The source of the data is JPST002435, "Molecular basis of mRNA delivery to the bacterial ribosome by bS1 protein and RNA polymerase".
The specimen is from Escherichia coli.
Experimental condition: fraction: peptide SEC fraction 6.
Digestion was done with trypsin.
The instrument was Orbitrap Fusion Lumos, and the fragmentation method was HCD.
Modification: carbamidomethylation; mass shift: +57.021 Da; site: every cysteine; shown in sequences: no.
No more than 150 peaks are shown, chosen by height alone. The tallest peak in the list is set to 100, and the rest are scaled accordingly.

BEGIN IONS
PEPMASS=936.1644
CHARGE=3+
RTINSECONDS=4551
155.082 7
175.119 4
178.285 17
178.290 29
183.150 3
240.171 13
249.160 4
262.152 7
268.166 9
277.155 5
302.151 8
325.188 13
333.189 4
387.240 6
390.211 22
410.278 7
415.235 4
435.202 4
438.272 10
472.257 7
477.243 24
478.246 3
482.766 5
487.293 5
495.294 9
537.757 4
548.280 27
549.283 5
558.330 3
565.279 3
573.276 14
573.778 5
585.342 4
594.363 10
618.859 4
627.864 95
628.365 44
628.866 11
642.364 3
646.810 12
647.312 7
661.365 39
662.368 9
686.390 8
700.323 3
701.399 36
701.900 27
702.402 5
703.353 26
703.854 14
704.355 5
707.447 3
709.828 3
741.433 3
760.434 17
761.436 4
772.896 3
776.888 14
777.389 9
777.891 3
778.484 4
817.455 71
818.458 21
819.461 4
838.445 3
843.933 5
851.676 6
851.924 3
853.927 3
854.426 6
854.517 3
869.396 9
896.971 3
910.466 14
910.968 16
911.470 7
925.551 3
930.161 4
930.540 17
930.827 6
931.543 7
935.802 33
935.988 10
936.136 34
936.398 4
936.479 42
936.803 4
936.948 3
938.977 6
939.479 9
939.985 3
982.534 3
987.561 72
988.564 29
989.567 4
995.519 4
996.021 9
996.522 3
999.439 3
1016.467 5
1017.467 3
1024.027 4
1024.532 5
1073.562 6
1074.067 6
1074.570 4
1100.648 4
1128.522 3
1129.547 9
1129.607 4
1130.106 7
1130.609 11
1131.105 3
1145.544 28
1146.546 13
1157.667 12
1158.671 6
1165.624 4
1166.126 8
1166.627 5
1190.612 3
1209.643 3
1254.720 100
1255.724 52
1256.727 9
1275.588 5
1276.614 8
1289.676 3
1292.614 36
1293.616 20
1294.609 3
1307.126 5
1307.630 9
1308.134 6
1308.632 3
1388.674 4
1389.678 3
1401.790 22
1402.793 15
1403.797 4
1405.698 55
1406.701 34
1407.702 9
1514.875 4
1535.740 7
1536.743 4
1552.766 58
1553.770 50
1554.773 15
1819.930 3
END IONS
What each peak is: y14 1254.720 | y14 2+ 627.864 | y11 987.561 | y9 817.455 | b13 1552.766 | b12 1405.698 | y14 iso1 1255.724 | b13 iso1 1553.770 | y14 2+ iso1 628.365 | y7 661.365 | b11 1292.614 | y15 2+ 701.399 | b12 iso1 1406.701 | y11 iso1 988.564 | b10 1145.544 | y15 2+ iso1 701.900 | y6 548.280 | y5 477.243 | y4 390.211 | y15 1401.790 | y9 iso1 818.458 | b11 iso1 1293.616 | y8 760.434 | y10 930.540 | b13 iso2 1554.773 | y15 iso1 1402.793 | b10 iso1 1146.546 | internal PGIG 325.188 | y13 1157.667 | y14 2+ iso2 628.866 | internal PGIGL 438.272 | internal PGI 268.166 | b12 iso2 1407.702 | y14 iso2 1256.727 | y7 iso1 662.368 | internal PGIGLG 495.294 | b6 686.390 | internal FPG 302.151 | internal PG 155.082 | y10 iso1 931.543 | y2 262.152 | b13-NH3 1535.740 | y13 iso1 1158.671 | b11-NH3 1275.588 | y6 iso1 549.283 | b2 277.155 | y15 2+ iso2 702.402 | b4 487.293 | a2 249.160 | y12 1100.648 | b12-NH3 1388.674 | prec-H2O 3+ 930.161 | y16 1514.875 | internal IFPG 415.235 | y3 333.189 | b13-NH3 iso1 1536.743 | y9 iso2 819.461 | y8 iso1 761.436 | y1 175.119 | y14-H2O 2+ 618.859 | y15 iso2 1403.797 | y11 iso2 989.567 | b16 1819.930 | y5 iso1 478.246 | b12-NH3 iso1 1389.678 | b5 558.330 | b10-NH3 1128.522 | b11 iso2 1294.609
Rank 1: IYPIAQCNNAFIFPGIGLGVIASGASR
Estimated confidence: confident
Chemical formula: C128H200N34O35S
Theoretical neutral mass: 2805.4636 Da
Precursor mass error: +2.8 ppm
Bonds covered: 21 of 26
From protein: NAD-dependent malic enzyme (maeA, Q8XAS9)
Protein positions: 455-481
Measured neutral mass: 2805.471 Da
Order not shown by the fragments: I1-Y2, P3-I4, C7-A10